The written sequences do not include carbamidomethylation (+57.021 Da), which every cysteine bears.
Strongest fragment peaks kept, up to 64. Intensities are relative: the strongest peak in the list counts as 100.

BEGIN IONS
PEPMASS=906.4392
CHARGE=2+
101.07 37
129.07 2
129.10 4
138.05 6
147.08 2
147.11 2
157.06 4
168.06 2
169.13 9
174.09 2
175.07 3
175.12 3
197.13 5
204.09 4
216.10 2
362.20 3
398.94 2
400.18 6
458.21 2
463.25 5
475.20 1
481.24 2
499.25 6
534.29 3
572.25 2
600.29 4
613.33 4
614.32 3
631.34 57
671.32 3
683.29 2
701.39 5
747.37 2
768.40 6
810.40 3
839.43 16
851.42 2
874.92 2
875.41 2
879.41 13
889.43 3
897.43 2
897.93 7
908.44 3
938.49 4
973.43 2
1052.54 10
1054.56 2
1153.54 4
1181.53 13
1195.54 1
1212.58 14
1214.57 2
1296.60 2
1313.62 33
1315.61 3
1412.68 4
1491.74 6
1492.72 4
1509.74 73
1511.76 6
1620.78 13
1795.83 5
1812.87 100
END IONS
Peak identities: [(147.11, "y_1"), (362.20, "y_3"), (463.25, "y_4"), (534.29, "y_5"), (631.34, "y_6"), (768.40, "y_7"), (839.43, "y_8"), (938.49, "y_9"), (1052.54, "y_10"), (1212.58, "y_11"), (1313.62, "y_12"), (1412.68, "y_13"), (1509.74, "y_14"), (175.07, "b_2"), (400.18, "b_4"), (499.25, "b_5"), (600.29, "b_6"), (973.43, "b_9"), (1181.53, "b_11"), (129.10, "y_1-H2O"), (613.33, "y_6-H2O"), (614.32, "y_6-NH3"), (1195.54, "y_11-NH3"), (1296.60, "y_12-NH3"), (1491.74, "y_14-H2O"), (1492.72, "y_14-NH3"), (1620.78, "y_15-NH3"), (810.40, "y_15-H2O^2"), (157.06, "b_2-H2O"), (481.24, "b_5-H2O"), (147.08, "a_2"), (1153.54, "a_11"), (897.43, "p-H2O^2"), (897.93, "p-NH3^2"), (169.13, "int PV-CO"), (197.13, "int PV"), (216.10, "int SQ"), (458.21, "int PVTC"), (475.20, "int VTCN"), (572.25, "int PVTCN"), (671.32, "int PVTCNV"), (101.07, "Q immonium")]
Top hit: SSQPVTCNVAHPATNTK
Probability correct: 0.99
Modified residues: only the fixed ones; Elemental formula: C74H122N24O27S; Calculated mass: 1810.8632 Da; Error: +0.4 ppm; Matched intensity: 69%; Residues whose order the peaks leave open: N15-T16

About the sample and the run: This sample is of Homo sapiens origin. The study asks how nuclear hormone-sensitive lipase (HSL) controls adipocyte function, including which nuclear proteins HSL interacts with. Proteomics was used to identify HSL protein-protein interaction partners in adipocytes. Digestion of the proteins employed trypsin. Data were collected on Q Exactive. These are deconvoluted peaks, so an ion of higher charge, the precursor included, can appear at its 1+ m/z.